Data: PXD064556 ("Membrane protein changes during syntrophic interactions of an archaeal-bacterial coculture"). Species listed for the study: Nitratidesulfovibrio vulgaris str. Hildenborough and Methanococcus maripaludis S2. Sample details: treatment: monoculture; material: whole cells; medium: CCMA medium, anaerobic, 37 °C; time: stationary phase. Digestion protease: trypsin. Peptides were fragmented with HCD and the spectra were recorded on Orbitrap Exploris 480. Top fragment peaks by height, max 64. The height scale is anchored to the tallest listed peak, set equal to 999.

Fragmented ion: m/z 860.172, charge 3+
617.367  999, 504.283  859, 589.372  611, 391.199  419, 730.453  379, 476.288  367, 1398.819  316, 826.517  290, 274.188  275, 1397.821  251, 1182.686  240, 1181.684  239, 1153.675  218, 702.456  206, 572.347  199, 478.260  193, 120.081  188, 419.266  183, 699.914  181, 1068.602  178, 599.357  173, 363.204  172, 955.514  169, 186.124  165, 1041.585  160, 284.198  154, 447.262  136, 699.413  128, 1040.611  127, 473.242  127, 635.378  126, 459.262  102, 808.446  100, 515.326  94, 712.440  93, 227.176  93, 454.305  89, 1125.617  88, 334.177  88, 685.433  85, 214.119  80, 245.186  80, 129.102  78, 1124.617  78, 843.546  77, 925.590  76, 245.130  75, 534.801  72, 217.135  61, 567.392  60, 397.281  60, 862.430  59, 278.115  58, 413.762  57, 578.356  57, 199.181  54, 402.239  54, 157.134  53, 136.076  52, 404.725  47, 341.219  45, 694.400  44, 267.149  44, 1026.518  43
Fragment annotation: y2 at 274.188 | y7 at 826.517 | y7^2+ at 413.762 | y8 at 925.590 | y9 at 1040.611 | y12 at 1397.821 | y12^2+ at 699.413 | b7 at 694.400 | b8 at 808.446 | b8^2+ at 404.725 | b9 at 955.514 | b9^2+ at 478.260 | b10 at 1068.602 | b10^2+ at 534.801 | b11 at 1181.684 | y5-NH3 at 599.357 | y6-NH3 at 712.440 | PFID internal at 473.242 | imm F at 120.081 | y12^2+ isotope at 699.914 | b11 isotope at 1182.686 | y12 isotope at 1398.819
Potential peptides:
1. GRLNPGVNFIIPFIDVPIKVDVR: 90%
PTMs: none
Molecular formula: C121H196N32O30
Monoisotopic mass: 2577.4795 Da
Bond coverage: 9 of 22
Protein match: Band 7 protein:Stomatin (MMP1036, Q6LYF5)
Position in protein: 40-62
Neutral mass: 2577.494 Da
Stretches of unproven order: G1-V7, P12-I14, P17-D21, V22-R23